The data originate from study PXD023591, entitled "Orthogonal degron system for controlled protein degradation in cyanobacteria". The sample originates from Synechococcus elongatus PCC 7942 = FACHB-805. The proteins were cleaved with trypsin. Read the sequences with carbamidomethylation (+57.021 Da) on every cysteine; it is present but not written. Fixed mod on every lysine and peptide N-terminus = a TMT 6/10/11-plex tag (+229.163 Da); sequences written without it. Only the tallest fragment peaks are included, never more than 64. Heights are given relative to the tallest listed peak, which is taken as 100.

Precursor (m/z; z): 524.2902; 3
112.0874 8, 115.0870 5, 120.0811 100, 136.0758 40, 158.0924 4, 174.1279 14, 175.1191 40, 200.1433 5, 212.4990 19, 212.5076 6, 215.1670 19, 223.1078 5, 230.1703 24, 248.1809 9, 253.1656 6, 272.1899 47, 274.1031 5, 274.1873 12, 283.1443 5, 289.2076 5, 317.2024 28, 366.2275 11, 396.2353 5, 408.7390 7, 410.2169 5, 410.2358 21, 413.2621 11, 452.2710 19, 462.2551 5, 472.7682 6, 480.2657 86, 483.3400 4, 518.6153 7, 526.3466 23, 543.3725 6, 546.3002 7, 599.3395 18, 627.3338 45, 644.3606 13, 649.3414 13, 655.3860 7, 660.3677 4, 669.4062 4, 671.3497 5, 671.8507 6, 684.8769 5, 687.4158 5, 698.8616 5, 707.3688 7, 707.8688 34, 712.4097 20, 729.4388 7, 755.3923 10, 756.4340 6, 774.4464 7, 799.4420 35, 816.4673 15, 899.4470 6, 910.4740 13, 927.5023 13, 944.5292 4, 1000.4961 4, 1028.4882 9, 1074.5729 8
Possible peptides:
  SYFQSGELRVR (0.99)
Formula: C67[13C]4H112N19[15N]O20 | Theoretical neutral mass: 1569.8466 Da | Explained intensity: 74% | From protein: Allophycocyanin beta chain (apcB, P06113) | Residues: 29-39 | Taxon: Synechococcus sp. | Measured neutral mass: 1569.849 Da
What each peak is: 175.1191 [y1], 274.1873 [y2], 543.3725 [y4], 272.1899 [y4^2+], 729.4388 [y6], 816.4673 [y7], 408.7390 [y7^2+], 944.5292 [y8], 472.7682 [y8^2+], 546.3002 [y9^2+], 317.2024 [b1], 480.2657 [b2], 627.3338 [b3], 755.3923 [b4], 899.4470 [b6], 1028.4882 [b7], 649.3414 [b9^2+], 158.0924 [y1-NH3], 413.2621 [y3-NH3], 526.3466 [y4-NH3], 655.3860 [y5-NH3], 712.4097 [y6-NH3], 799.4420 [y7-NH3], 927.5023 [y8-NH3], 1074.5729 [y9-NH3], 462.2551 [b2-H2O], 289.2076 [a1], 452.2710 [a2], 599.3395 [a3], 1000.4961 [a7], 518.6153 [precursor-NH3^3+], 274.1031 [internal SGE], 112.0874 [immonium R-NH3], 120.0811 [immonium F], 136.0758 [immonium Y], 230.1703 [intact tag]